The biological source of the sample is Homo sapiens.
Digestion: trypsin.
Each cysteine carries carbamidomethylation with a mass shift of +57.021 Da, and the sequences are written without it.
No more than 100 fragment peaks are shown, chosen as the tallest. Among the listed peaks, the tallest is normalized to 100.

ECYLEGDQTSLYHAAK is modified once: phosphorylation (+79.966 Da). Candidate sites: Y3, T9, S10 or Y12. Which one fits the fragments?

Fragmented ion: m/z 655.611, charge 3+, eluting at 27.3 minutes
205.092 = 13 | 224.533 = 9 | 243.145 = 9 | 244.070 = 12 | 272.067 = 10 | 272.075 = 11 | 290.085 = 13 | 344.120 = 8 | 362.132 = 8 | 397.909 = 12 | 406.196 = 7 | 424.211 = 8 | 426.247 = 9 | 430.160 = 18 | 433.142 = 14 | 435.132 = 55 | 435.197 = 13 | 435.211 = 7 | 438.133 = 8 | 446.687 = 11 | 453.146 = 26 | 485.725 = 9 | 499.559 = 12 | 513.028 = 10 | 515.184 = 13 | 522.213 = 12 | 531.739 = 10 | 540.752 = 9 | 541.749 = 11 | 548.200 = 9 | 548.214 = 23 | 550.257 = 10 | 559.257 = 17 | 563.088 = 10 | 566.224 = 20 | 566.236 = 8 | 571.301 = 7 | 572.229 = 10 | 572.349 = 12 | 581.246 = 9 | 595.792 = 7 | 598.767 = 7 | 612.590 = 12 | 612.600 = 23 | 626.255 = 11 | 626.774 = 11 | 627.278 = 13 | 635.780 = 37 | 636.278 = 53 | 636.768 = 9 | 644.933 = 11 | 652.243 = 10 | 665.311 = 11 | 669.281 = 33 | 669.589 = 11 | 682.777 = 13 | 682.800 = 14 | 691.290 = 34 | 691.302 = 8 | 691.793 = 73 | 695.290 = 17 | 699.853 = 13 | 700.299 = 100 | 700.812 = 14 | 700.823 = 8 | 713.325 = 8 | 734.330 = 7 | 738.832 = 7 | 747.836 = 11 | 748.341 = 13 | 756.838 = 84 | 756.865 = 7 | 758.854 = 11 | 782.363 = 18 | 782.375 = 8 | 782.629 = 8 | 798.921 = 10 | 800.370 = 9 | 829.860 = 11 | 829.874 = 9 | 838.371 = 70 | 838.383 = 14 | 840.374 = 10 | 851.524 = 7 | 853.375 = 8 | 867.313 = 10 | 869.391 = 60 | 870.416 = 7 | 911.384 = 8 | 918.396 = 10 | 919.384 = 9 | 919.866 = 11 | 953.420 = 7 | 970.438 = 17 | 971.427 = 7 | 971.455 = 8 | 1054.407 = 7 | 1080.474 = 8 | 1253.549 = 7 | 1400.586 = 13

A fit to y5 at 669.281 and y6 at 782.363 is obtained with Y12 and not with S10. Take y7++ at 435.197, y5 at 669.281 and y6 at 782.363: this evidence fits Y12 and not T9. With the modification on Y12 there is a fit to y12++ at 700.299, y13++ at 756.838 and y7 at 869.391; with it on Y3 there is not. The modification sits at Y12, so the peptide is ECYLEGDQTSLY[Phospho]HAAK.

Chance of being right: 0.99
Peak annotations: 700.299 is y12++ | 756.838 is y13++ | 691.793 is y12-NH3++ | 838.371 is y14++ | 869.391 is y7 | 435.132 is b3-H2O | 636.278 is y11++ M+1 | 635.780 is y11++ | 691.290 is y12-H2O++ | 669.281 is y5 | 453.146 is b3 | 548.214 is b4-H2O | 566.224 is b4 | 430.160 is internal EGDQ | 782.363 is y6 | 970.438 is y8 | 748.341 is y13-NH3++ | 627.278 is y11-H2O++ M+1 | 290.085 is b2 | 435.197 is y7++ | 612.590 is y15+++ | 829.860 is y14-NH3++ | 626.774 is y11-H2O++ | 747.836 is y13-H2O++ | 272.067 is b2-H2O | 652.243 is y5-NH3 | 918.396 is y15++ | 867.313 is b7 | 540.752 is y9-H2O++ | 426.247 is y4 | 485.725 is y8++ | 1080.474 is y9-H2O | 406.196 is internal YLE | 953.420 is y8-NH3